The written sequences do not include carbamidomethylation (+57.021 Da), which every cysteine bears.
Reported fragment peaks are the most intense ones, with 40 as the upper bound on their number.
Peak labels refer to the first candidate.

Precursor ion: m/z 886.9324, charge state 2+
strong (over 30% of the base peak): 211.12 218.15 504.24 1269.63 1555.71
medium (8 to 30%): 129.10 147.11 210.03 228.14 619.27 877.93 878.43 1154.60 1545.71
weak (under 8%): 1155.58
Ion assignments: 147.11 y1, 218.15 y2, 504.24 y6, 619.27 y7, 1545.71 y16, 228.14 b2, 1154.60 b11, 1269.63 b12, 1555.71 b16, 129.10 y1-H2O, 211.12 b2-NH3, 877.93 parent-H2O++, 878.43 parent-NH3++
Candidate sequences:
1) ARPVGVLNMTDDGGGDAK (90%)
PTMs: none
Elemental formula: C72H121N23O27S
Calculated monoisotopic mass: 1771.8523 Da
Precursor error: -1.2 ppm
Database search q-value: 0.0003
From protein: Inorganic pyrophosphatase (ppa, Q88QF6)
Observed mass: 1771.850 Da

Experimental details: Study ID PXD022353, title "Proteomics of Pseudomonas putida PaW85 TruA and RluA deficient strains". The analysed material came from Pseudomonas putida KT2440. Proteolysis: trypsin. Analysis was carried out on LTQ Orbitrap XL.